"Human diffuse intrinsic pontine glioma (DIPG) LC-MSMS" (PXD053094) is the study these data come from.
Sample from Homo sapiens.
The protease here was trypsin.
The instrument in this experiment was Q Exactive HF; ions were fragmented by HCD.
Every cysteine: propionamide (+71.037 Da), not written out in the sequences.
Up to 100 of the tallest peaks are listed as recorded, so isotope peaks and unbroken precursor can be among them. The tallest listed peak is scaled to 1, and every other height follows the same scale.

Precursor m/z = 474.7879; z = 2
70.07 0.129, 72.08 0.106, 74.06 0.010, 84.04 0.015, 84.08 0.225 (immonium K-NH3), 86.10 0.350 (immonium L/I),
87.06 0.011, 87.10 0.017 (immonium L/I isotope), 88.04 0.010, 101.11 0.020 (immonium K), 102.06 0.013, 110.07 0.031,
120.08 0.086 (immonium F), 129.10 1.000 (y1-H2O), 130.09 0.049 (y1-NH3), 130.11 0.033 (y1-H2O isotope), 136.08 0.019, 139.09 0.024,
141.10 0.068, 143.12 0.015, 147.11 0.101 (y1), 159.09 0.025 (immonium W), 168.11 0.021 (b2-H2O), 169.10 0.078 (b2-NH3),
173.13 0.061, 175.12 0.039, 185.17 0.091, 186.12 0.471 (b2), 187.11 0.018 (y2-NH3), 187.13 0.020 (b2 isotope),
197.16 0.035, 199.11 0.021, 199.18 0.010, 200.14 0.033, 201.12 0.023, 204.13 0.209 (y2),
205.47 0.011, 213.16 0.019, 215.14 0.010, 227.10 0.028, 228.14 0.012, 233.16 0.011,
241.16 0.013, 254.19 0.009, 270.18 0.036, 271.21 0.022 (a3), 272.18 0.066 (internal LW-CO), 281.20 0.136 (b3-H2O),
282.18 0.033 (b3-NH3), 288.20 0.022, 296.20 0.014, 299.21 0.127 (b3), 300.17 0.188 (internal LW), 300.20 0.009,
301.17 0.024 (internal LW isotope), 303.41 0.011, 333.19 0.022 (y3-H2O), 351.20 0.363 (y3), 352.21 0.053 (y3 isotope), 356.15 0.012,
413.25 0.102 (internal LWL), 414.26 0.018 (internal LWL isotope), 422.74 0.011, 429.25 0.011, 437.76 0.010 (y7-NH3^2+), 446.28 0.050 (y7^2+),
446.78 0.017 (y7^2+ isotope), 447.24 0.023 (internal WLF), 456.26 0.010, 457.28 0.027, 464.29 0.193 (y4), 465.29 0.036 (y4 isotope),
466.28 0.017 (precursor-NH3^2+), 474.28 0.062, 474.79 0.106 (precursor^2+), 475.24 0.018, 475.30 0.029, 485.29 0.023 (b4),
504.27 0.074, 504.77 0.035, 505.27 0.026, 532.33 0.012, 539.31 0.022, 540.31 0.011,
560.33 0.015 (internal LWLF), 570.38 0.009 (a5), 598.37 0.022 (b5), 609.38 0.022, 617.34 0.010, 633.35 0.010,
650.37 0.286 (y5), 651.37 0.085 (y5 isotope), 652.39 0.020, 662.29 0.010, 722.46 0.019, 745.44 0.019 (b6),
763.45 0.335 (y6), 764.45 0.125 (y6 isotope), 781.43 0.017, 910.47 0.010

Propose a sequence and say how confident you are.
GKLWLFGK (0.99)

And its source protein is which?
Formin-binding protein 1-like (FNBP1L, Q5T0N5), residues 320 to 327.

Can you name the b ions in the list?
b2, b3, b4, b5 and b6.

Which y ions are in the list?
y1, y2, y3, y4, y5, y6 and y7.

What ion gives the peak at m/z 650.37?
m/z 650.37 represents y5, namely the last 5 residues (WLFGK), charge 1+.